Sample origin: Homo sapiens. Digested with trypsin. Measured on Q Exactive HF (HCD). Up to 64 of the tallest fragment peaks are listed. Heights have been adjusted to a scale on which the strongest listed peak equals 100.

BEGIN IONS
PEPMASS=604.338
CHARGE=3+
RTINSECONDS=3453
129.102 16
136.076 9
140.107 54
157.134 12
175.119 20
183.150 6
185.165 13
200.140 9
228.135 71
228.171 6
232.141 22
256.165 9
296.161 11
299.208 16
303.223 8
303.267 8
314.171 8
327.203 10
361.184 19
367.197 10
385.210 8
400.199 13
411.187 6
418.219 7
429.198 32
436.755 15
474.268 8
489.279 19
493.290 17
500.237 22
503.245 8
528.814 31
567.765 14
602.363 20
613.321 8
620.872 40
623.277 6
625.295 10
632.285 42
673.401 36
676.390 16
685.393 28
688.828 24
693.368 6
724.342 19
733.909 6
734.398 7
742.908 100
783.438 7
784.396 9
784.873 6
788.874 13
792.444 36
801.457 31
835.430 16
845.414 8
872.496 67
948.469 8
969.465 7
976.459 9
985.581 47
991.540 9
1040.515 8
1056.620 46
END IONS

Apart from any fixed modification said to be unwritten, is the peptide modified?
Yes - propionylation on K7.

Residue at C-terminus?
Residue: arginine (R).

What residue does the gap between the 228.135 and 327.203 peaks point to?
Subtraction gives 99.068, which matches the residue mass of valine (V) (99.068).

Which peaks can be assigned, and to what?
y1 +R = 175.119, y2 +G = 232.141, y3 +E = 361.184, y4 +K = 489.279, y5 +L = 602.363, y6 +A = 673.401, y7 +Q = 801.457, y8 +A = 872.496, y8 2+ = 436.755, y9 +L = 985.581, y9 2+ = 493.290, y10 +A = 1056.620, y10 2+ = 528.814, y11 2+ +K[+56.0262] = 620.872, y12 2+ +E = 685.393, y13 2+ +D = 742.908, y14 2+ +V = 792.444, b3 +GGL = 228.135, b4 +V = 327.203, y12-H2O 2+ = 676.390, y13-H2O 2+ = 733.909, y13-NH3 2+ = 734.398, a3 = 200.140, a4 = 299.208, internal K[+56.0262]A-CO = 228.171, internal K[+56.0262]A = 256.165, internal EK[+56.0262]-H2O = 296.161, internal EK[+56.0262] = 314.171, internal EK[+56.0262]A-H2O = 367.197, internal EK[+56.0262]A = 385.210, internal DEK[+56.0262]-H2O = 411.187, internal DEK[+56.0262] = 429.198, internal DEK[+56.0262]A = 500.237

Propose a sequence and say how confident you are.
GGLVDEK[+56.0262]ALAQALKEGR (confidence 0.90)

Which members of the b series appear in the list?
b3 and b4.

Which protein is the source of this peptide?
C-terminal-binding protein 1 (CTBP1, Q13363), residues 267 to 283 (shared; other genes: 1).

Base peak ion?
m/z 742.908 is due to y13 2+, that is, the last 13 residues (DEKALAQALKEGR), charge 2+.